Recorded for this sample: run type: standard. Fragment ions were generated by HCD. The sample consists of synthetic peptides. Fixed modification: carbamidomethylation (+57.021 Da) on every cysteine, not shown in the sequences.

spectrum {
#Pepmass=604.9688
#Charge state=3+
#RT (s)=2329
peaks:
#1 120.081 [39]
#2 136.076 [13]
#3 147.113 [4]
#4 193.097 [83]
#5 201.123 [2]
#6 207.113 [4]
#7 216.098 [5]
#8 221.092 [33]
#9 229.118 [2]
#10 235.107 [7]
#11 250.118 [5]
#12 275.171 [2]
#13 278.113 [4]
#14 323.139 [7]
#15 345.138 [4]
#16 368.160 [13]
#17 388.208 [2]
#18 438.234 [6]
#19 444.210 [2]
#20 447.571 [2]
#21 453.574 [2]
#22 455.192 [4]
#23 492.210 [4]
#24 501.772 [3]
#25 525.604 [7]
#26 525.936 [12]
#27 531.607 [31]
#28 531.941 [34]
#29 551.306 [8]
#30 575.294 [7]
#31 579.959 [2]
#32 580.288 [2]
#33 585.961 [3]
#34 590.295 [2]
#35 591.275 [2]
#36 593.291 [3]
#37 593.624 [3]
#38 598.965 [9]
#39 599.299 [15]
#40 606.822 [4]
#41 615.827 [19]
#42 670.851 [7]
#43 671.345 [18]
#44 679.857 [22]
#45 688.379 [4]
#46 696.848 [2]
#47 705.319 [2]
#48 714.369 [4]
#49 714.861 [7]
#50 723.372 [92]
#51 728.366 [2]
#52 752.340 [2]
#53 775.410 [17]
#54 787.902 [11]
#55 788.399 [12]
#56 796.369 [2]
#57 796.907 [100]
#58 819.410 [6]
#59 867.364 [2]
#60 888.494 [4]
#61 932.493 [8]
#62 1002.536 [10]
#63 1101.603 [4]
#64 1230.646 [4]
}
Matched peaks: 147.113 = y1, 275.171 = y2, 438.234 = y3, 575.294 = y4, 688.379 = y5, 775.410 = y6, 388.208 = y6++, 888.494 = y7, 1002.536 = y8, 501.772 = y8++, 1101.603 = y9, 551.306 = y9++, 1230.646 = y10, 615.827 = y10++, 679.857 = y11++, 723.372 = y12++, 796.907 = y13++, 531.607 = y13+++, 585.961 = y14+++, 221.092 = b2, 368.160 = b3, 455.192 = b4, 671.345 = y5-NH3, 606.822 = y10-H2O++, 670.851 = y11-H2O++, 714.369 = y12-H2O++, 714.861 = y12-NH3++, 787.902 = y13-H2O++, 788.399 = y13-NH3++, 193.097 = a2, 598.965 = p-H2O+++, 599.299 = p-NH3+++, 201.123 = internal IS, 207.113 = internal FS-CO, 216.098 = internal SQ, 229.118 = internal EV, 235.107 = internal FS, 345.138 = internal SQE, 444.210 = internal SQEV, 492.210 = internal FSQE, 120.081 = imm(F), 136.076 = imm(Y), 531.941 = y13+++ isotope
Likeliest peptide: GYFSQEVNISLHYQK (prob. 99%)
Mods: none; Formula: C83H121N21O25; Calculated mass: 1811.8842 Da; Mass error: +0.2 ppm; Explained intensity: 90%; Observed mass: 1811.885 Da